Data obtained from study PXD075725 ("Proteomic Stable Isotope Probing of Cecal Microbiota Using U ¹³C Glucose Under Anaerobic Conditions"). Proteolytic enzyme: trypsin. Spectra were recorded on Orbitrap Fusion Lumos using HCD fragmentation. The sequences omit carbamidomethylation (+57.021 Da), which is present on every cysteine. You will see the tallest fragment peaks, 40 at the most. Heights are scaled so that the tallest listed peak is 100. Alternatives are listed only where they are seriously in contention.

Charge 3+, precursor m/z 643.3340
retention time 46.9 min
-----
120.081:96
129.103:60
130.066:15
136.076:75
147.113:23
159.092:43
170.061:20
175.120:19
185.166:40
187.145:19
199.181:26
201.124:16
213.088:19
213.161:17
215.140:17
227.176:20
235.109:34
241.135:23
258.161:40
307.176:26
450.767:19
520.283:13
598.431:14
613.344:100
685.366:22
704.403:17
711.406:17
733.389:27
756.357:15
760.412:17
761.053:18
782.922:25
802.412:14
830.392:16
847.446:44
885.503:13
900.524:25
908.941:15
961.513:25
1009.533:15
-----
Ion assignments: 175.120 -> y1 +R; 613.344 -> y6; 307.176 -> y6^2; 760.412 -> y7 +F; 847.446 -> y8 +S; 227.176 -> b2 +LL; 711.406 -> b6; 199.181 -> a2; 120.081 -> Imm-F
Best hit: LLVQQEPDASSFPNGGIR (85%)
Formula: C84H134N24O28; Calculated monoisotopic mass: 1926.9799 Da; Share of listed intensity explained: 32%; Cleavages seen: 6 of 17; Precursor neutral mass: 1926.980 Da; Order not fixed by the main ion series: V3-E6, P7-S10, P13-I17